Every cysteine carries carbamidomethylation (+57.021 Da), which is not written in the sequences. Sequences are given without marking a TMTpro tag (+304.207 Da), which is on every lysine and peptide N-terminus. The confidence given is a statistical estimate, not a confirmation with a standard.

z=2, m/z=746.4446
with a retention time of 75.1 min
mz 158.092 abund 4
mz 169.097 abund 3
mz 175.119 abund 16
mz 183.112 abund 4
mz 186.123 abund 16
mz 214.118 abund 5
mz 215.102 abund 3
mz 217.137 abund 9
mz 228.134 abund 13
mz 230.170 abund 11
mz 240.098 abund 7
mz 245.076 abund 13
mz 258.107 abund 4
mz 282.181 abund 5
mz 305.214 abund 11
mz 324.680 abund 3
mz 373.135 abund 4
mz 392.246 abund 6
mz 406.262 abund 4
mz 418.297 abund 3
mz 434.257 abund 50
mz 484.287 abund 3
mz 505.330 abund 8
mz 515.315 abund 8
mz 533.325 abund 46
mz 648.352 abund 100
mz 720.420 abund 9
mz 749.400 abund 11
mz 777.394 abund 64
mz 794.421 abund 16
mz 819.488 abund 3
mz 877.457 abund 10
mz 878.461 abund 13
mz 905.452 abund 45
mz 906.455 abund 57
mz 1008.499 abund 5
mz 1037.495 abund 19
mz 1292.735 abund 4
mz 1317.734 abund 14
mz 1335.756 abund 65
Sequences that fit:
#1 SLGTGVATNLVR (85%)
Modified residues: only the fixed ones
Theoretical neutral mass: 1490.8741 Da
Precursor error: +0.3 ppm
Matched intensity: 9%
Bond coverage: 5 of 11
Measured neutral mass: 1490.875 Da
Specificity: one end was not made by the enzyme
Peak assignments: {"158.092": "y1-NH3", "175.119": "y1", "305.214": "cleaved tag", "392.246": "b1", "484.287": "y4-NH3", "505.330": "b2", "720.420": "b5", "819.488": "b6"}

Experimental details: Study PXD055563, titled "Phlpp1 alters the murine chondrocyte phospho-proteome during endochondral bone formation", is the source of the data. Sample: Mus musculus. Experimental condition: material: chondrocytes; extract: total protein (unenriched); fraction: 08. The peptides come from proteins digested with trypsin. Analysis was carried out on Orbitrap Fusion Lumos.